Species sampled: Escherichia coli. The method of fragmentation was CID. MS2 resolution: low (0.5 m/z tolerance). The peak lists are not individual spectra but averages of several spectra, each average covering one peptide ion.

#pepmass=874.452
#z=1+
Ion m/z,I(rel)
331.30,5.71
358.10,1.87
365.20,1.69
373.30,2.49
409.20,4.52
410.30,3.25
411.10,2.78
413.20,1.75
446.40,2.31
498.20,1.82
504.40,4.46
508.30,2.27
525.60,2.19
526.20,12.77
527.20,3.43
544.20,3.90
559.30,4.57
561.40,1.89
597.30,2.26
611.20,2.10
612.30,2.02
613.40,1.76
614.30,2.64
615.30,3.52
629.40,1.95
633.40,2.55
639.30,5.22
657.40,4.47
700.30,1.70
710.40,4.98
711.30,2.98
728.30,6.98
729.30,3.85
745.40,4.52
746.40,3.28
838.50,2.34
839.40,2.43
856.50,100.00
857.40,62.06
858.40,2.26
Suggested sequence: EGEIDIAK
Certainty: 99%
Modifications: none
Molecular formula: C37H63N9O15
Calculated monoisotopic mass: 873.4444 Da
Explained intensity: 42%
From protein: RNA polymerase sigma factor RpoD (rpoD, P00579)
Species: Escherichia coli
Identified fragments: 526.20 is b5-H2O | 527.20 is b5-H2O isotope | 639.30 is b6-H2O | 856.50 is p-H2O